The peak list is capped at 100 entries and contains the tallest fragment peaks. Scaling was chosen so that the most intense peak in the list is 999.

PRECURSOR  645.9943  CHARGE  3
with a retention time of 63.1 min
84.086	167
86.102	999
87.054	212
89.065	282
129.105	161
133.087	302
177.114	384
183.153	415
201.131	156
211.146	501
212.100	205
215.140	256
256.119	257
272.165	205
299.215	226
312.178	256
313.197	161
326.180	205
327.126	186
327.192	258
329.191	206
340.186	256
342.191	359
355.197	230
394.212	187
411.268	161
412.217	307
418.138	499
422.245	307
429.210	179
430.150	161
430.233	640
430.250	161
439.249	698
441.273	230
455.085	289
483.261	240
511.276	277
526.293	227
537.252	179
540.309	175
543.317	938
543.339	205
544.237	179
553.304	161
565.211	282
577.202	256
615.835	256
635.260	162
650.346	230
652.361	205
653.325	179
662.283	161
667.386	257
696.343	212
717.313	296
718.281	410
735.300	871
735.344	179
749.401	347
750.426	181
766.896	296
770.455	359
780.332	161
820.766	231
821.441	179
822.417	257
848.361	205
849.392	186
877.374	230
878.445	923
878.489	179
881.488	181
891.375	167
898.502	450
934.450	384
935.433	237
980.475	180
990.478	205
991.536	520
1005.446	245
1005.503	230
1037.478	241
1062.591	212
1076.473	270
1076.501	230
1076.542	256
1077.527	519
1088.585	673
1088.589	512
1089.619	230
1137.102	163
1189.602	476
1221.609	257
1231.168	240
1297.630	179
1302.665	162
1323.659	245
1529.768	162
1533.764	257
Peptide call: (+57.02)-AC(+57.02)EFLGIPLEVLDFQK
Estimated confidence: moderate
Other candidates: none
Identified fragments: {"b3": 418.138, "y3": 422.245, "y4": 537.252, "b4": 565.211, "y5": 650.346, "b6-H2O": 717.313, "b6": 735.300, "y6": 749.401, "y7": 878.445, "y8": 991.536, "y9": 1088.589}

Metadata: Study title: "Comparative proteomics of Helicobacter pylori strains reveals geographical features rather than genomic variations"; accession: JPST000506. Conditions of this sample: organism: Helicobacter pylori. Digest: trypsin.